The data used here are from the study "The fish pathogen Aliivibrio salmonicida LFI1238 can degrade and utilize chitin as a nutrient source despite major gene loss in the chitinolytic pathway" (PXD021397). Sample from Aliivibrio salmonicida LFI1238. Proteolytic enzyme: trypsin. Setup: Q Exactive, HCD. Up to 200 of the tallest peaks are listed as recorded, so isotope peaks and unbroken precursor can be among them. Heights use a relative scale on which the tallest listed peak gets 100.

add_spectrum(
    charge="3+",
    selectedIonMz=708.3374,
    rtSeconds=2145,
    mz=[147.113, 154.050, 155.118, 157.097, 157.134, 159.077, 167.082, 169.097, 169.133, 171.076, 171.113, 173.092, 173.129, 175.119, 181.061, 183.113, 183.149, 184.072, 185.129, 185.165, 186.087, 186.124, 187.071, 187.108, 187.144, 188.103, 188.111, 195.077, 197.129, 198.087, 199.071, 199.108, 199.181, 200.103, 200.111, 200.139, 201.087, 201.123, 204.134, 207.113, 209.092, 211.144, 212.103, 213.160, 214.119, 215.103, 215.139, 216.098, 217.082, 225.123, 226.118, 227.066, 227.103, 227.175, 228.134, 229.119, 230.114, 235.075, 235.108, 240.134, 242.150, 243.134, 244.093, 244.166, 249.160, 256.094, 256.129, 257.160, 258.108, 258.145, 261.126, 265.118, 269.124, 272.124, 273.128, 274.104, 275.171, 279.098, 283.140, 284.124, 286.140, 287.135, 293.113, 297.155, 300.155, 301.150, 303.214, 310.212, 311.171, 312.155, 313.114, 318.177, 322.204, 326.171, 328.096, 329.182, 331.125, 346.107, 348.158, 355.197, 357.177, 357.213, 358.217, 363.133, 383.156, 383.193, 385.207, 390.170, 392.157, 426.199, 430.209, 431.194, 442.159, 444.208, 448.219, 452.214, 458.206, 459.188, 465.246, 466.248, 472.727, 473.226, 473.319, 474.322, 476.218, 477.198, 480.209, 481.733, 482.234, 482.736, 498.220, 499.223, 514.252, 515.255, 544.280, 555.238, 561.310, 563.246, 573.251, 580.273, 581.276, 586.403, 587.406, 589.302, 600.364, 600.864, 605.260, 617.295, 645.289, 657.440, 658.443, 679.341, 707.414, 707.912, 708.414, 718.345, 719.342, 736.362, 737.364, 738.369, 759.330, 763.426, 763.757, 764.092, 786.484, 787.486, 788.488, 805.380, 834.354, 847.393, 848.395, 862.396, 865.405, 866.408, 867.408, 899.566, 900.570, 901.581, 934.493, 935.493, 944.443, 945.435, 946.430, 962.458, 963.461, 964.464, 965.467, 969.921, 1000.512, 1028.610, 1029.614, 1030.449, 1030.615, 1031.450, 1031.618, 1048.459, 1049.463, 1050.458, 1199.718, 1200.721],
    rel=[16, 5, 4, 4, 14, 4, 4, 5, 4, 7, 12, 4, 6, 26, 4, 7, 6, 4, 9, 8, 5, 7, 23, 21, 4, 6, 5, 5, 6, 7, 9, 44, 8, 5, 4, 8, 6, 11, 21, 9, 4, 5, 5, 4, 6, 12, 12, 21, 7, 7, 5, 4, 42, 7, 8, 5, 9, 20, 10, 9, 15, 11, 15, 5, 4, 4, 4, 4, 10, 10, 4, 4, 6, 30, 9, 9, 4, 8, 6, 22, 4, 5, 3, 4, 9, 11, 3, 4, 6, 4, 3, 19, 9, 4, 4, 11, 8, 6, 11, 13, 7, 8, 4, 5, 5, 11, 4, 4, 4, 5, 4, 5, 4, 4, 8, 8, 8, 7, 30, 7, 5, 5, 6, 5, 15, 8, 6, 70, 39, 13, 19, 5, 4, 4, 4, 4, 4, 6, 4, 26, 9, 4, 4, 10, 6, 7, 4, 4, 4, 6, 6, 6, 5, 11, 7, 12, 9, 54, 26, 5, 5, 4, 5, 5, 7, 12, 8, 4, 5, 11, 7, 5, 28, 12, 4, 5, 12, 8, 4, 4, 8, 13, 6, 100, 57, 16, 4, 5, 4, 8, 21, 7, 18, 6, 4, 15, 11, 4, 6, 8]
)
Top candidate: LQSM(+15.99)IESGEGLPEGVDFNGK, 0.99
Modified residues: oxidation on M4 | Intensity explained: 62% | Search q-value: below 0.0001 | Protein match: Fumarate hydratase class I (VSAL_I1347, B6EKE8) | Precursor neutral mass: 2121.990 Da | Residues the ladder does not order: L1-Q2, E9-G10
Peaks accounted for:
y1	147.113
GV internal	157.097
GE-28 internal	159.077
GL internal	171.113
LP-28 internal	183.149
y2-18	186.124
GE internal	187.071
y2-17	187.108
QS-28 internal	188.103
y2-17 isotope	188.111
QS-18 internal	198.087
ES-18 internal	199.071
PE-28 internal	199.108
PE-28 internal isotope	200.111
y2	204.134
PE-18 internal	209.092
LP internal	211.144
IE-28 internal	215.139
QS internal	216.098
ES internal	217.082
b2-17	225.123
PE internal	227.103
SM(+15.99) internal	235.075
b2	242.150
IE internal	243.134
GEG internal	244.093
ESG-18 internal	256.094
M(+15.99)I internal	261.126
ESG internal	274.104
PEG internal	284.124
EGV internal	286.140
EGL internal	300.155
y3-17	301.150
b3-18	311.171
b3-17	312.155
y3	318.177
b3	329.182
SGEG internal	331.125
SM(+15.99)I internal	348.158
GEGL internal	357.177
QSM(+15.99) internal	363.133
PEGV internal	383.193
M(+15.99)IE internal	390.170
y4-17	448.219
b4-18	458.206
b4-17	459.188
y4	465.246
y4 isotope	466.248
y9-18^2	472.727
y9-18^2 isotope	473.226
b4	476.218
y9^2	481.733
y9^2 isotope	482.234
y9^2 2nd isotope	482.736
PEGVD internal	498.220
PEGVD internal isotope	499.223
a5	561.310
y5-17	563.246
y5	580.273
y5 isotope	581.276
b5	589.302
PEGVDF internal	645.289
y6	679.341
b6	718.345
b6 isotope	719.342
y7	736.362
y7 isotope	737.364
y7 2nd isotope	738.369
b7	805.380
y8-18	847.393
y8-18 isotope	848.395
b8	862.396
y8	865.405
y8 isotope	866.408
y8 2nd isotope	867.408
y9-18	944.443
y9-17	945.435
y9-17 isotope	946.430
y9	962.458
y9 isotope	963.461
y9 2nd isotope	964.464
y9 3rd isotope	965.467
b10-18	1030.449
b10-18 isotope	1031.450
b10	1048.459
b10 isotope	1049.463
b10 2nd isotope	1050.458
Likely co-fragmented peptide: DVGIEIEAIAVRK, charge 2, m/z 706.91; its peaks: b2 215.103, b3 272.124, y2 303.214, b4 385.207, y4 473.319, b5 514.252, y5 586.403, y6 657.440, y7 786.484, y8 899.566, y9 1028.610